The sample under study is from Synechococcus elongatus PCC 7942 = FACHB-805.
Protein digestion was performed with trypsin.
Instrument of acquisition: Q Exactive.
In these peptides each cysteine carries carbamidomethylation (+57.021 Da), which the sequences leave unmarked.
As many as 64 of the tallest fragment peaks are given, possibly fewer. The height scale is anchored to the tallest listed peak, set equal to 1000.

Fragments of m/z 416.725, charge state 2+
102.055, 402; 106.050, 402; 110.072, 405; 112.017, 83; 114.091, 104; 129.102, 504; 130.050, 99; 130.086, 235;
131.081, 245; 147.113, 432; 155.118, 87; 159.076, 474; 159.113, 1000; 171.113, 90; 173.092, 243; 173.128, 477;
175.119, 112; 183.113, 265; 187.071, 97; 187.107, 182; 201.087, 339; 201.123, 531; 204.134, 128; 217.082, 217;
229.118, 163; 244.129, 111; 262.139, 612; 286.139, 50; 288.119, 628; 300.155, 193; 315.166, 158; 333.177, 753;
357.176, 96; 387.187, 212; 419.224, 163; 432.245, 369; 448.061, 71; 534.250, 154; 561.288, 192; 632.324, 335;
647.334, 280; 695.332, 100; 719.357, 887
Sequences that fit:
  ISAEVADK (prob. 99%)
PTMs: none
Molecular formula: C35H61N9O14
Monoisotopic mass: 831.4338 Da
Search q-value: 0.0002
Neutral mass: 831.435 Da
Residues the ladder does not order: none
What each peak is:
147.113	y1
262.139	y2
333.177	y3
432.245	y4
561.288	y5
632.324	y6
719.357	y7
201.123	b2
129.102	y1-18
130.086	y1-17
244.129	y2-18
315.166	y3-18
183.113	b2-18
173.128	a2
131.081	SA-28 internal
159.076	SA internal
171.113	VA internal
173.092	AE-28 internal
187.071	AD internal
201.087	AE internal
229.118	EV internal
286.139	VAD internal
288.119	SAE internal
300.155	AEV internal
387.187	SAEV internal
102.055	imm E